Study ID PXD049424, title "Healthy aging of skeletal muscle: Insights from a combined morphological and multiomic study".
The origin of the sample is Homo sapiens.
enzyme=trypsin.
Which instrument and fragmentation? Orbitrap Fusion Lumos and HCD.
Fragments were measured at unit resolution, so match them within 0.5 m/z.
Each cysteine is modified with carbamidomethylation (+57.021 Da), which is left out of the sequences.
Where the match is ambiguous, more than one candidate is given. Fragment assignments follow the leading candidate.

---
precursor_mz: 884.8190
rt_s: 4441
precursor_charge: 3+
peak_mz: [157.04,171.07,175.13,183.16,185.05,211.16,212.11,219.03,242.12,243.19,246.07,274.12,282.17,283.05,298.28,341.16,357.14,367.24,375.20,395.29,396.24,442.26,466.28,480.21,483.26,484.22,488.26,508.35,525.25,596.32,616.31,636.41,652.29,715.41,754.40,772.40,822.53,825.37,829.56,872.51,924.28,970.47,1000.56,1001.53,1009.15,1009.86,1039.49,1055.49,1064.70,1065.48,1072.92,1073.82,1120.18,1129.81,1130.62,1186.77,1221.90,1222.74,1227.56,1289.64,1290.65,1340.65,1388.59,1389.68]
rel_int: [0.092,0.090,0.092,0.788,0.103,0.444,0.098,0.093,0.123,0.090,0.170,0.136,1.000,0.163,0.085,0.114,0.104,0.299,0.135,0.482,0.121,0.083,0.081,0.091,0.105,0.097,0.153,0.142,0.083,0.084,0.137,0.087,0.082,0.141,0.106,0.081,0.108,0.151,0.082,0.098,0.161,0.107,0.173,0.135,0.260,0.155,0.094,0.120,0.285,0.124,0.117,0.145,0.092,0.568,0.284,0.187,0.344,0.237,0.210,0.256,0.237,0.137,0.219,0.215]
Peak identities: 246.07 is y2 +VK, 375.20 is y3 +E, 488.26 is y4 +L, 616.31 is y5 +Q, 715.41 is y6 +V, 1000.56 is y9 +GDI, 1289.64 is y11 +CE, 1388.59 is y12 +V, 924.28 is y16^2+, 1009.15 is y18^2+ +GL, 1072.92 is y19^2+ +Q, 1129.81 is y20^2+ +L, 1221.90 is y22^2+ +AI, 211.16 is b2 +PI, 282.17 is b3 +A, 395.29 is b4 +I, 508.35 is b5 +L, 636.41 is b6 +Q, 183.16 is a2, 367.24 is a4, 396.24 is b4 13C, 1001.53 is y9 13C, 1290.65 is y11 13C, 1389.68 is y12 13C
Sequence: PIAILQGLSDQKVCEGDIVQLEVK - 99%
Mods: only the fixed ones | Elemental formula: C116H198N30O38S | Precursor error: +5.6 ppm | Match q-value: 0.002 | Protein's organism: Homo sapiens | Observed mass: 2651.435 Da | Residues the ladder does not order: P1-I2, G7-L8, S9-K12, C14-E15, G16-I18, V23-K24